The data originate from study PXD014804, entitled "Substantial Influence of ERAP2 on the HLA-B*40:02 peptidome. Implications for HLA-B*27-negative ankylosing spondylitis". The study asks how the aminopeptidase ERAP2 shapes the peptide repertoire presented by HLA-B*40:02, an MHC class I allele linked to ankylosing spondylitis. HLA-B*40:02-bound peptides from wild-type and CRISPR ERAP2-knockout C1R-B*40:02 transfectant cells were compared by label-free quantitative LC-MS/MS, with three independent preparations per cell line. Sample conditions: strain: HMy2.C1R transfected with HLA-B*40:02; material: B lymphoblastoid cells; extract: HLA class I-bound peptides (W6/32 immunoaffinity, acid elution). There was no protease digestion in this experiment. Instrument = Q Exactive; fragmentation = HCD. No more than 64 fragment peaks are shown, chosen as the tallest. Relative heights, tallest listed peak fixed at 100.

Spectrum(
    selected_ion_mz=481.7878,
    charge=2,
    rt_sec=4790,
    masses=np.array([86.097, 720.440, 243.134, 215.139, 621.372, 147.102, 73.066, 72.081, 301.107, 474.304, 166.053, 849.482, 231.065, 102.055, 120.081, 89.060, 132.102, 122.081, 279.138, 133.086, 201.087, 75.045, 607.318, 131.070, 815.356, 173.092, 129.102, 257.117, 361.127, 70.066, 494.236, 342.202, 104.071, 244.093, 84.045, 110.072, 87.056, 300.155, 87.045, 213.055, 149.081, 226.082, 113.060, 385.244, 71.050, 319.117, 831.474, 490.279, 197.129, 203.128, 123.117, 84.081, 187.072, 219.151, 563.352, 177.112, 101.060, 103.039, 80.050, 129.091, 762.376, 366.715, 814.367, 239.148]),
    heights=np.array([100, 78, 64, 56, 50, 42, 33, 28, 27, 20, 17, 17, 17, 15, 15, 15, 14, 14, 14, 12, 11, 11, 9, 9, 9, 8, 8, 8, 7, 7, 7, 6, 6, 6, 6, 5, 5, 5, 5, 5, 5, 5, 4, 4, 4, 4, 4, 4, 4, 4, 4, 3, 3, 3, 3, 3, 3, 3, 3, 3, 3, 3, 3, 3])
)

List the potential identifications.
LEVFSRVL
Conf.: confident, 99%

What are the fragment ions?
- 72.081: immonium V
- 84.045: immonium E-H2O
- 86.097: immonium L/I
- 102.055: immonium E
- 120.081: immonium F
- 132.102: y1
- 215.139: a2
- 243.134: b2
- 342.202: b3
- 474.304: y4
- 490.279: int. VFSR
- 621.372: y5
- 720.440: y6
- 831.474: b7
- 849.482: y7

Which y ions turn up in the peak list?
y1, y4, y5, y6 and y7.

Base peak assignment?
You are looking at immonium L/I at m/z 86.097, which corresponds to the immonium ion of leucine or isoleucine.

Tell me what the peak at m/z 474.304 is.
At m/z 474.304 the ion is y4, which denotes the last 4 residues (SRVL), charge 1+.

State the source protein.
Negative elongation factor C/D (NELFCD, Q8IXH7), residues 198 to 205.